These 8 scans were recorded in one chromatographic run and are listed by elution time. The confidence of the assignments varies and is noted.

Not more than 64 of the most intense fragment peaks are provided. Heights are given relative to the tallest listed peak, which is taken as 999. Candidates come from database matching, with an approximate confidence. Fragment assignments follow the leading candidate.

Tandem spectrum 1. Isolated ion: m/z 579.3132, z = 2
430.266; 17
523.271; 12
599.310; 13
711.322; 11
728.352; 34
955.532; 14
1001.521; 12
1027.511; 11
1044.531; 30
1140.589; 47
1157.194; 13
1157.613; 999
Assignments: 430.266 (y4), 599.310 (b5), 711.322 (b6-NH3), 728.352 (b6), 1001.521 (y9), 1157.613 (precursor)
ID: RELAEEAARL, more likely than not; REALEEARAL, less likely
The fragments do not clearly separate these candidates.

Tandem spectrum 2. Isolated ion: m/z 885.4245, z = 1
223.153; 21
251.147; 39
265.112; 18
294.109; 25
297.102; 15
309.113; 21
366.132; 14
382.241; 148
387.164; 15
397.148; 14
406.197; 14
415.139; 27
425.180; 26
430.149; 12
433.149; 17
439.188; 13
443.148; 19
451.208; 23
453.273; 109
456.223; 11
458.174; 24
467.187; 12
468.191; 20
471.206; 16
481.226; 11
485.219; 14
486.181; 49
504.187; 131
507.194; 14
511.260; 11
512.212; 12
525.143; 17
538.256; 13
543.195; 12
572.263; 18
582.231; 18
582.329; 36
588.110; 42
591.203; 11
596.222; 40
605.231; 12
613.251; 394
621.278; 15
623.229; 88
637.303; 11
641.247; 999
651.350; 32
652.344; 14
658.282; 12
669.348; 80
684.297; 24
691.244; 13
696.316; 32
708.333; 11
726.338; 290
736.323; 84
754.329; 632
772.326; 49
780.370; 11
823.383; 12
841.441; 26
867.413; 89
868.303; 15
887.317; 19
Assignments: 223.153 (int. HL-CO), 251.147 (int. HL), 382.241 (y3), 415.139 (b4-H2O), 425.180 (int. SEAH), 433.149 (b4), 453.273 (y4), 486.181 (b5-H2O), 504.187 (b5), 613.251 (a6), 623.229 (b6-H2O), 641.247 (b6), 669.348 (y6), 726.338 (a7), 736.323 (b7-H2O), 754.329 (b7), 780.370 (y7-H2O), 867.413 (precursor-H2O)
ID: SESEAHLL, almost certain
Calculated mass: 884.4240 Da; Bond coverage: 5 of 7; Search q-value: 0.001; Protein match: Integrin beta-4 (ITGB4, P16144); Position in protein: 1167-1174; Protein's organism: Homo sapiens; Stretches of unproven order: S1-E2, S3-E4

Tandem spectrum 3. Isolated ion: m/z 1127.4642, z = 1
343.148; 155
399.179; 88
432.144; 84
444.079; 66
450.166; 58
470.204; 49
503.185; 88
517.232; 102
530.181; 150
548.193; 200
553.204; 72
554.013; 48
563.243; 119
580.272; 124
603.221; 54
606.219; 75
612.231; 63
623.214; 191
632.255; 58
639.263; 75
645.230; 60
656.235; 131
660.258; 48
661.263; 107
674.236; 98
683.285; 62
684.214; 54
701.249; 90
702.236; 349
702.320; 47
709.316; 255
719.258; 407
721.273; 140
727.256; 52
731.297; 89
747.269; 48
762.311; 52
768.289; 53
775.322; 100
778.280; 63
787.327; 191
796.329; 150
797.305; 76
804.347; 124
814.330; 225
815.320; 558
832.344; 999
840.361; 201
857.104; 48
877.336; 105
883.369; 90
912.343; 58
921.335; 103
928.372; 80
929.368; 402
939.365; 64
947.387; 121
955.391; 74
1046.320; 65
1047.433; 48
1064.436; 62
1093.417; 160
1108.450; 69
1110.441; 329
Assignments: 530.181 (b5-H2O), 548.193 (b5), 563.243 (y5-NH3), 580.272 (y5), 701.249 (b7-H2O), 702.236 (b7-NH3), 709.316 (y6), 719.258 (b7), 804.347 (a8), 814.330 (b8-H2O), 815.320 (b8-NH3), 832.344 (b8), 840.361 (y7), 928.372 (b9-H2O), 929.368 (b9-NH3), 955.391 (y8), 1110.441 (precursor-NH3)
ID: ATDMEGNLNY, almost certain
Calculated mass: 1126.4601 Da; Bond coverage: 6 of 9; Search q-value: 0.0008; Protein match: Cadherin-4 (CDH4, P55283); Position in protein: 361-370; Protein's organism: Homo sapiens; Stretches of unproven order: A1-T2, G6-N7, N9-Y10

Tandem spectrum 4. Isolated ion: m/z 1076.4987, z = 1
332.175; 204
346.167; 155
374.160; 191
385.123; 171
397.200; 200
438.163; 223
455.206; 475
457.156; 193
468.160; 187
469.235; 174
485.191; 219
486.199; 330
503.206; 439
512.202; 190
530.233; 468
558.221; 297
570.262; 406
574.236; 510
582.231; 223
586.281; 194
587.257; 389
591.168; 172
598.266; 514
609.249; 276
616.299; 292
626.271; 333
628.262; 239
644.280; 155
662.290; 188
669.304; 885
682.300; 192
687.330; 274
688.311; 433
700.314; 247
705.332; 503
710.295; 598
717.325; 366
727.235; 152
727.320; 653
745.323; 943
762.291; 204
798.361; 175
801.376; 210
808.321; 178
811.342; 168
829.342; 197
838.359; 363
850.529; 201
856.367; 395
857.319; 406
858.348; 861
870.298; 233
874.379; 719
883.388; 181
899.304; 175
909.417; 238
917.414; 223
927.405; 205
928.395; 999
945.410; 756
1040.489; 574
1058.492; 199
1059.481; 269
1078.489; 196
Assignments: 332.175 (y3), 374.160 (int. TGNT), 530.233 (b5), 586.281 (y6-H2O), 587.257 (y6-NH3), 626.271 (b6-H2O), 644.280 (b6), 687.330 (y7-H2O), 688.311 (y7-NH3), 705.332 (y7), 717.325 (a7), 727.320 (b7-H2O), 745.323 (b7), 801.376 (y8-NH3), 856.367 (b8-H2O), 857.319 (b8-NH3), 874.379 (b8), 917.414 (a9), 927.405 (b9-H2O), 928.395 (b9-NH3), 945.410 (b9), 1058.492 (precursor-H2O), 1059.481 (precursor-NH3)
ID: EEITGNTEAL, almost certain
Calculated mass: 1075.5033 Da; Bond coverage: 6 of 9; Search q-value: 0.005; Protein match: Alpha-parvin (PARVA, Q9NVD7); Position in protein: 232-241; Protein's organism: Homo sapiens; Stretches of unproven order: E1-I3, T4-G5

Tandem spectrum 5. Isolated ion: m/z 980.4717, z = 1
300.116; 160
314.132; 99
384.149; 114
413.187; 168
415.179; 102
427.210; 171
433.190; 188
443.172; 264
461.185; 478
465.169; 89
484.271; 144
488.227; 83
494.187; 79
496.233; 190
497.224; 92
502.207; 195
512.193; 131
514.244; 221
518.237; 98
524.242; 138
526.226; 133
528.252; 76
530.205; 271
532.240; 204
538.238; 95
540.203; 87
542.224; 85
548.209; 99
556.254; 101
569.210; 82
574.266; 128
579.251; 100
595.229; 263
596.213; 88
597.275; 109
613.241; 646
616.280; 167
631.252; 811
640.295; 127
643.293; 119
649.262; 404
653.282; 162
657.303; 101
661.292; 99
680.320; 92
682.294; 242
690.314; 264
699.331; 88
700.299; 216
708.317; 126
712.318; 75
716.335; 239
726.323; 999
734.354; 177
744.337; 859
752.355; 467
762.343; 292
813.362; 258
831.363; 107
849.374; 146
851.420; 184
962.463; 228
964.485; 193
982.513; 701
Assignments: 433.190 (a4), 443.172 (b4-H2O), 461.185 (b4), 530.205 (b5-H2O), 548.209 (b5), 631.252 (b6-H2O), 649.262 (b6), 734.354 (a7), 744.337 (b7-H2O), 762.343 (b7), 831.363 (b8-H2O), 849.374 (b8), 962.463 (precursor-H2O)
ID: TETESTLSL, almost certain
Calculated mass: 979.4710 Da; Bond coverage: 5 of 8; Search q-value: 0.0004; Protein match: 3-hydroxy-3-methylglutaryl-coenzyme A reductase (HMGCR, P04035); Position in protein: 342-350; Protein's organism: Homo sapiens; Stretches of unproven order: T1-E4

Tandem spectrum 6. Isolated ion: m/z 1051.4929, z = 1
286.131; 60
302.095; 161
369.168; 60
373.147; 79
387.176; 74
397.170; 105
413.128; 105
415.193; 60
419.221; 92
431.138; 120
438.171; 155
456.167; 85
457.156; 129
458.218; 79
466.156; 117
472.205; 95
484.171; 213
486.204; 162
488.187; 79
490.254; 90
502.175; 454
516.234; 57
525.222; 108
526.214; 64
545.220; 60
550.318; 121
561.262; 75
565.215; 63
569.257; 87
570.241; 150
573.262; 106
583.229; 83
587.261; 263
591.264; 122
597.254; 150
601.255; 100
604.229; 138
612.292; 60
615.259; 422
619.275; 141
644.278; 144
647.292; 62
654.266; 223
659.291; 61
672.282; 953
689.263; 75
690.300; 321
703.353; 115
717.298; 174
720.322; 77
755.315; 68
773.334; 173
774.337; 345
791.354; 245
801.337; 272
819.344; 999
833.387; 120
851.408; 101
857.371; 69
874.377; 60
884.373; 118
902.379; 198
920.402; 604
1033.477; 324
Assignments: 302.095 (int. EGD), 419.221 (y4-H2O), 431.138 (int. EEGD), 484.171 (b5-H2O), 502.175 (b5), 550.318 (y5), 587.261 (a6), 597.254 (b6-H2O), 615.259 (b6), 644.278 (a7), 654.266 (b7-H2O), 672.282 (b7), 791.354 (a8), 801.337 (b8-H2O), 819.344 (b8), 833.387 (y8-H2O), 851.408 (y8), 902.379 (b9-H2O), 920.402 (b9), 1033.477 (precursor-H2O)
ID: AEEGDLGFTL, almost certain
Calculated mass: 1050.4870 Da; Bond coverage: 6 of 9; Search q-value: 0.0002; Stretches of unproven order: A1-E2, E3-D5

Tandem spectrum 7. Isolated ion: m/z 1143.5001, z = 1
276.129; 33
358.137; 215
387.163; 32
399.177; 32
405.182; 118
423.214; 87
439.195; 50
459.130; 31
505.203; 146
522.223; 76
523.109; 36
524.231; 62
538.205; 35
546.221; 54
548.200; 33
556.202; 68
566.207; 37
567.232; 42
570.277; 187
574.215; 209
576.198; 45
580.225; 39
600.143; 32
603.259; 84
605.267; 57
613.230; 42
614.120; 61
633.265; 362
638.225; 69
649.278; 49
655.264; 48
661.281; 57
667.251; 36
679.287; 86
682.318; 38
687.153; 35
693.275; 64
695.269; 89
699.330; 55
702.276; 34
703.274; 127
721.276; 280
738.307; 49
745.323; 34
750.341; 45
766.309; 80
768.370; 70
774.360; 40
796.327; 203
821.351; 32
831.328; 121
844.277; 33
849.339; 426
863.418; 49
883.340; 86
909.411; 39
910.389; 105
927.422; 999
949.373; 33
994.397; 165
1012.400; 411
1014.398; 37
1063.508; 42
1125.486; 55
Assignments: 276.129 (int. FQ), 358.137 (int. EPM), 439.195 (int. FQY), 505.203 (int. PMEF), 546.221 (a5), 556.202 (b5-H2O), 574.215 (b5), 633.265 (int. PMEFQ), 699.330 (y5), 703.274 (b6-H2O), 721.276 (b6), 796.327 (int. PMEFQY), 821.351 (a7), 831.328 (b7-H2O), 849.339 (b7), 909.411 (y7-H2O), 910.389 (y7-NH3), 927.422 (y7), 994.397 (b8-H2O), 1012.400 (b8), 1125.486 (precursor-H2O)
ID: SEPMEFQYL, almost certain
Calculated mass: 1142.4954 Da; Bond coverage: 6 of 8; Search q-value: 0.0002; Protein match: Transcription factor p65 (RELA, Q04206); Position in protein: 281-289; Protein's organism: Homo sapiens; Stretches of unproven order: S1-E2, P3-M4

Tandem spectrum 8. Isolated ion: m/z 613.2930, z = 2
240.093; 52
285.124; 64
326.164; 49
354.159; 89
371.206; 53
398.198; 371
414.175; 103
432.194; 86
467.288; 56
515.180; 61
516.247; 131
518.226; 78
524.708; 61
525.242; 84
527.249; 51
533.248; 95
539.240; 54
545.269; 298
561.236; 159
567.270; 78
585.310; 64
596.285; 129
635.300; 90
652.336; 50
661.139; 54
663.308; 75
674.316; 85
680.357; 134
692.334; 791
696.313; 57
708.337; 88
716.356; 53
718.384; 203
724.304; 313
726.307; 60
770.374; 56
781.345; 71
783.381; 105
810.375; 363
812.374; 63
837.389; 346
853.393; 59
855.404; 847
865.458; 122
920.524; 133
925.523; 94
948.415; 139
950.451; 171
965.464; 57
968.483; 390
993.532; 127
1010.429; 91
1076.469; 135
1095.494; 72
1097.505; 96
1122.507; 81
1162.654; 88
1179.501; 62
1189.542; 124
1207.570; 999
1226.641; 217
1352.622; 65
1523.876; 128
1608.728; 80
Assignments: 240.093 (b2-H2O), 354.159 (b3-NH3), 371.206 (b3), 398.198 (y3), 414.175 (int. FHE), 432.194 (int. FFH), 516.247 (b4-H2O), 527.249 (y4-H2O), 539.240 (b8-NH3²⁺), 545.269 (y4), 561.236 (int. FFHE), 663.308 (b5-H2O), 674.316 (y5-H2O), 692.334 (y5), 810.375 (b6-H2O), 837.389 (y6-H2O), 855.404 (y6), 948.415 (b7-NH3), 950.451 (y7-H2O), 965.464 (b7), 968.483 (y7), 1076.469 (b8-H2O), 1097.505 (y8)
ID: QELYFFHEL, almost certain
Calculated mass: 1224.5815 Da; Bond coverage: 7 of 8; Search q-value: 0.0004; Protein match: Threonine--tRNA ligase 1, cytoplasmic (TARS1, P26639); Position in protein: 330-338; Protein's organism: Homo sapiens; Stretches of unproven order: E8-L9

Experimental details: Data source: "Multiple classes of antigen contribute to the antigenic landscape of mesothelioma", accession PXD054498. Organism of origin: Homo sapiens. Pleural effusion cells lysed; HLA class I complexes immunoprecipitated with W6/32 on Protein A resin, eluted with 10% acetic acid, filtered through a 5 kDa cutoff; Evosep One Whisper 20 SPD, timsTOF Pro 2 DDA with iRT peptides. Recorded for this sample: material: pleural effusion cells; clinical group: epithelioid malignant pleural mesothelioma; extract: HLA class I peptides (W6/32 immunoprecipitation). Undigested sample; no protease applied. Acquired on Bruker Daltonics timsTOF series.